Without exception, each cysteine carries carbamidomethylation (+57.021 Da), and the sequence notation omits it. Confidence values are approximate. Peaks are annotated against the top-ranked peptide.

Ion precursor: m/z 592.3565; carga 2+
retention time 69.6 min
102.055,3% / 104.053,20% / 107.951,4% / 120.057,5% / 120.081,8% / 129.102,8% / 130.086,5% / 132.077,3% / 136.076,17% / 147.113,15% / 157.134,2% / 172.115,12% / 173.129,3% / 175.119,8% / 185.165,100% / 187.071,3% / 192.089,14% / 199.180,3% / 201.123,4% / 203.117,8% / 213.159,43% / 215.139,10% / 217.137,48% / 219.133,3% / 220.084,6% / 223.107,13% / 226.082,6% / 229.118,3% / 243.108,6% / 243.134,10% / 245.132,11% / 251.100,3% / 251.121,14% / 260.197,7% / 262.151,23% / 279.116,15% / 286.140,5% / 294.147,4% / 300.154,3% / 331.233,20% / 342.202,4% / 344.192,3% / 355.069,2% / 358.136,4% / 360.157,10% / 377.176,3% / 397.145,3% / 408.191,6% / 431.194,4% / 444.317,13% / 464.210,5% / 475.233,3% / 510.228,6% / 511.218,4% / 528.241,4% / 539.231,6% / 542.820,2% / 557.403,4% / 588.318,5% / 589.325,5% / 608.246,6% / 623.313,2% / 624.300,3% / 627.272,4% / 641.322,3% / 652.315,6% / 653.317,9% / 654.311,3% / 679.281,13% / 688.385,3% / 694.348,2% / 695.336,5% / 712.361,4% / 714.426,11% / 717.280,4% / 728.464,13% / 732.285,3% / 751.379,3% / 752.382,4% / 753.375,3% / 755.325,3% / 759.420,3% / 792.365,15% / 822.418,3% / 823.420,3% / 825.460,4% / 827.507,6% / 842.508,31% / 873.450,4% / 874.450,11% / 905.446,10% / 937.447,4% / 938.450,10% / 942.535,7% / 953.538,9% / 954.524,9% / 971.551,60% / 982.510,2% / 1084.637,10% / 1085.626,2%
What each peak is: 147.11 is y1, 260.20 is y2, 331.23 is y3, 444.32 is y4, 557.40 is y5, 728.46 is y7, 842.51 is y8, 971.55 is y9, 1084.64 is y10, 542.82 is y10(2+), 213.16 is b2, 342.20 is b3, 129.10 is y1-H2O, 130.09 is y1-NH3, 953.54 is y9-H2O, 954.52 is y9-NH3, 185.17 is a2, 102.06 is Imm-E
Candidate: VLENGNIIALK (very strong)
PTMs: none
Chemical formula: C53H94N14O16
Error: +1.0 ppm
Matched intensity: 40%
Bonds covered: 9 of 10
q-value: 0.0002
Measured neutral mass: 1182.698 Da
Apparently also in the isolation window: FMIIACADSR (2+, m/z 592.28): 175.12 is y1, 262.15 is y2, 279.12 is b2, 377.18 is y3, 608.25 is y5, 679.28 is y6, 792.37 is y7, 905.45 is y8

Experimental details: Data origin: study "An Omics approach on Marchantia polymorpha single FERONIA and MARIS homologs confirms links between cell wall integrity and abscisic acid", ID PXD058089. The sample analysed here came from Marchantia polymorpha. Sample details: run type: fraction series; material: thallus with rhizoids; pooled conditions: Tak-1, Tak-2, Mpfer-1, Mpmri-1; extract: strong cation exchange fractionation; fraction: SCX fraction 6. The digesting enzyme was trypsin. Fragmentation was carried out by HCD, with Q Exactive Plus as the instrument.